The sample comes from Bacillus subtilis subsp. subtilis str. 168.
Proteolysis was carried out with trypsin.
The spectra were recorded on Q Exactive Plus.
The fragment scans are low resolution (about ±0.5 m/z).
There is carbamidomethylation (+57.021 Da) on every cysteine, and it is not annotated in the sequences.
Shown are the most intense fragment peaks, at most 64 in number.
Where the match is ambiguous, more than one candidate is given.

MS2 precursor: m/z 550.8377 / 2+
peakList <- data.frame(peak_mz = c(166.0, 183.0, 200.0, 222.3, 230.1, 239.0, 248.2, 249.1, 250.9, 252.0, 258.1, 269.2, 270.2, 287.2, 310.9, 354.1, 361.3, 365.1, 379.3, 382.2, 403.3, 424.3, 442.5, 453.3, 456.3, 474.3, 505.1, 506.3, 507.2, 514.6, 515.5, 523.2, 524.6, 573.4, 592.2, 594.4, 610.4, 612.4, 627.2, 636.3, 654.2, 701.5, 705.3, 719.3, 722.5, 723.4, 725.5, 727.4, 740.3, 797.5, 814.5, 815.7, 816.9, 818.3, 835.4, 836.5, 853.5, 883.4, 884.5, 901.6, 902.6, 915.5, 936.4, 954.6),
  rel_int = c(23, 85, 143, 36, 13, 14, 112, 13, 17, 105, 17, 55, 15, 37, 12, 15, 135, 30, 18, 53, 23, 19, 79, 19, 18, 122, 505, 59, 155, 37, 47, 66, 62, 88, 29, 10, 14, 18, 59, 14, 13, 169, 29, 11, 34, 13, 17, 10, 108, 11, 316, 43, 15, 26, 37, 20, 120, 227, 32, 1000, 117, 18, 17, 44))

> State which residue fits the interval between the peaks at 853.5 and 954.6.
The residue mass of threonine (T) is 101.0, which matches the gap of 101.1.

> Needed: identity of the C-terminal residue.
Lysine, i.e. K.

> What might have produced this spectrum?
* AQSLQVLITK	99%

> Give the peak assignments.
y8: 901.6
y7: 814.5
y8-H2O: 883.4
y6: 701.5
b2: 200.0
y3: 361.3
y4: 474.3
b8: 853.5
y8 isotope: 902.6
y2: 248.2
b7: 740.3
y5: 573.4
b2-NH3: 183.0
b6: 627.2
b3-H2O: 269.2
b4-H2O: 382.2
y9++: 515.5
b9: 954.6
b8-H2O: 835.4
b7-H2O: 722.5

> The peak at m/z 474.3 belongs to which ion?
What appears at m/z 474.3 is y4, namely the last 4 residues (LITK), charge 1+.

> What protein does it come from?
Uncharacterized membrane protein YobI (yobI, O34784), residues 564 to 573.